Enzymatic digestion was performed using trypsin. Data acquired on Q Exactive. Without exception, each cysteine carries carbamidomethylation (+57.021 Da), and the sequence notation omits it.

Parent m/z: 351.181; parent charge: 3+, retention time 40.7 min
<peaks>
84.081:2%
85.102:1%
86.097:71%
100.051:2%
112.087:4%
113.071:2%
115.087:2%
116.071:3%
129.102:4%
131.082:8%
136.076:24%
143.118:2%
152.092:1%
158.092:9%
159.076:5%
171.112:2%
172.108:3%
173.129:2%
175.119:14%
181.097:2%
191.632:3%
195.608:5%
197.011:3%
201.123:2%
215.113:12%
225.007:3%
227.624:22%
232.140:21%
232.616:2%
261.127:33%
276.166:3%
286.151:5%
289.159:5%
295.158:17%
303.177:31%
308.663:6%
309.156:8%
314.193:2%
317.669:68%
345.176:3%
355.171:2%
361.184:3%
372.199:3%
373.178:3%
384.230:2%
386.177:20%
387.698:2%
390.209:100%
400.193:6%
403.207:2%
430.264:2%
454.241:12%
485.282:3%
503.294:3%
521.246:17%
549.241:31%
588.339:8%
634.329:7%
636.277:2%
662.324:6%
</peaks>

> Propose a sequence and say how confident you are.
GGRDYLSAGR, probability 0.99

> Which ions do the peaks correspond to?
86.097 immonium L/I
112.087 immonium R-NH3
131.082 internal SA-CO
136.076 immonium Y
152.092 y3²⁺
158.092 y1-NH3
159.076 internal SA
173.129 internal LS-CO
175.119 y1
195.608 y4²⁺
201.123 internal LS
215.113 y2-NH3
232.140 y2
286.151 y3-NH3
303.177 y3
345.176 precursor-H2O³⁺
372.199 y4-H2O
373.178 y4-NH3
386.177 b4
390.209 y4
485.282 y5-H2O
503.294 y5
521.246 a5
549.241 b5
634.329 a6
662.324 b6

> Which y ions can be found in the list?
y1, y2, y3, y4 and y5.